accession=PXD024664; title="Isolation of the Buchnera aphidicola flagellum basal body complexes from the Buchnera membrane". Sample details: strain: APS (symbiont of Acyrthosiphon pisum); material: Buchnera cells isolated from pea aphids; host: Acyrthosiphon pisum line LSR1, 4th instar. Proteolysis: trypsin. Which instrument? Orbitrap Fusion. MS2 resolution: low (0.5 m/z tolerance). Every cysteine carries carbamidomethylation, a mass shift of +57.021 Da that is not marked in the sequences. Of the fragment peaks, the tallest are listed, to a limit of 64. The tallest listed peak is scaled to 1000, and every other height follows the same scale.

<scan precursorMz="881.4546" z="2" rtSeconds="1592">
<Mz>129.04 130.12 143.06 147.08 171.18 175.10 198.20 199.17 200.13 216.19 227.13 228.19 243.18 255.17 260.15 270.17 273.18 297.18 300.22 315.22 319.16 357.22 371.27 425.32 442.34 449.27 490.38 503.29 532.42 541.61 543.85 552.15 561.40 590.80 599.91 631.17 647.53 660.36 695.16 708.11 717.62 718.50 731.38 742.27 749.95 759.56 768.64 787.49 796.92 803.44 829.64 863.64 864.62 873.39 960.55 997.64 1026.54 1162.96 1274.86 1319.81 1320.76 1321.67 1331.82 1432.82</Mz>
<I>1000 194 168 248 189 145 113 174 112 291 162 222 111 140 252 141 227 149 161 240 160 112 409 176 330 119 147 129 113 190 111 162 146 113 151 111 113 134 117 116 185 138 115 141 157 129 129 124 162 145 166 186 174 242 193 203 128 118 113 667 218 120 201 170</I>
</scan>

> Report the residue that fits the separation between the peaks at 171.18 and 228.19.
Observed difference: 57.01. Matching residue: glycine (G). Residue mass: 57.02.

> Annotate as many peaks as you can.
[(147.08, "y1"), (260.15, "y2"), (490.38, "y4"), (561.40, "y5"), (960.55, "y9"), (1319.81, "y12"), (171.18, "b2"), (228.19, "b3"), (315.22, "b4"), (129.04, "y1-H2O"), (243.18, "y2-NH3"), (371.27, "y3-H2O"), (297.18, "b4-H2O"), (425.32, "b5-H2O"), (660.36, "y6 or y12++"), (1320.76, "y12 isotope")]

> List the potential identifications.
GLGSKPFDNEGVATEIK
Confidence: 0.99